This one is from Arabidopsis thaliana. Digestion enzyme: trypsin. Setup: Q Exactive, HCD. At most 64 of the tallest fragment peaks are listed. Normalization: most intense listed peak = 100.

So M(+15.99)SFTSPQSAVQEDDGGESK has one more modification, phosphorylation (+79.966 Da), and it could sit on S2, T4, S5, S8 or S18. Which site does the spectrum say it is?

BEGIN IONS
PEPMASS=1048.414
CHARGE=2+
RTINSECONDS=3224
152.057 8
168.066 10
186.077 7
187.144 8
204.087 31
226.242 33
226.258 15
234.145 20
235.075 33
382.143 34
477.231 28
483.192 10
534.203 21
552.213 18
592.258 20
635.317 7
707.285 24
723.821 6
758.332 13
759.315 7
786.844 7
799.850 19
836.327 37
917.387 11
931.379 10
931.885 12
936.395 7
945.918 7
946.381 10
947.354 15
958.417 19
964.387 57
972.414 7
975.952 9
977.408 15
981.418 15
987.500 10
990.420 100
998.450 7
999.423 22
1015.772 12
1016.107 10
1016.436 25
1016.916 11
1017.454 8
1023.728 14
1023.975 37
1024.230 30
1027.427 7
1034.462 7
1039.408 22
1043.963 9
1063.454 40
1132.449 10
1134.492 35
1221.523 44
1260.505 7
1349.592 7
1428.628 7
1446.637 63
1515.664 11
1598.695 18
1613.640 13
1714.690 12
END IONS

Localized to S5: M(+15.99)SFTS(+79.97)PQSAVQEDDGGESK. What is seen for b4 at 483.192 and y15 at 1613.640 fits S5 and does not fit T4. b2 at 235.075, b3 at 382.143 and y15 at 1613.640: consistent with S5, not with S2. S5, not S8, is consistent with y12 at 1221.523, y13 at 1349.592 and y14 at 1446.637.

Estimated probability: 99%
Annotated peaks:
- 234.15: y2
- 235.08: b2
- 382.14: b3
- 477.23: y5
- 483.19: b4
- 552.21: b5-H3PO4
- 592.26: y6
- 707.29: y7
- 723.82: y14(2+)
- 758.33: y15-H3PO4(2+)
- 836.33: y8
- 931.38: y17(2+)
- 931.89: y17(2+)+i
- 946.38: y9-H2O
- 947.35: y9-NH3
- 964.39: y9
- 999.42: precursor-H3PO4(2+)
- 1034.46: b10-H3PO4
- 1039.41: precursor-H2O(2+)
- 1063.45: y10
- 1132.45: b10
- 1134.49: y11
- 1221.52: y12
- 1260.51: b11
- 1349.59: y13
- 1428.63: y14-H2O
- 1446.64: y14
- 1515.66: y15-H3PO4
- 1613.64: y15
- 1714.69: y16